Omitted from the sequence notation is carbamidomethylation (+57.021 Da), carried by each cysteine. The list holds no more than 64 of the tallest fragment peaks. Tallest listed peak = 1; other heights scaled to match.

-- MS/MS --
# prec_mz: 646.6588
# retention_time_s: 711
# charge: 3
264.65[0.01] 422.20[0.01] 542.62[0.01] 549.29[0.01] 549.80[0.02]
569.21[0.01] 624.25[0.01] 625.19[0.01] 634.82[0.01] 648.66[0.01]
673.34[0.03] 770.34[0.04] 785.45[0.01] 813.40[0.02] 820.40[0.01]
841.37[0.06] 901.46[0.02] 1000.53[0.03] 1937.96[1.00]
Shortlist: {"DAPRTDNAPVDLEKDGPK": "90%"}
Modifications: none | Calculated mass: 1936.9490 Da | Mass error: +2.9 ppm | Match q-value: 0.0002 | Residues the ladder does not order: D1-N7, D11-L12, E13-K18
Peak assignments:
549.29  y10++
673.34  y6
770.34  b7
841.37  b8
901.46  y8
1000.53  y9

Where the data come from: Organism(s): Nicotiana benthamiana. Sample details: material: leaf; treatment: TurboID-EYFP-p14 (bait); extract: streptavidin enrichment of biotinylated proteins; dose: 200 µM biotin; time: 40 h post-infiltration plus 6 h biotin; method: timsTOF Pro 2, DDA. Digested with trypsin.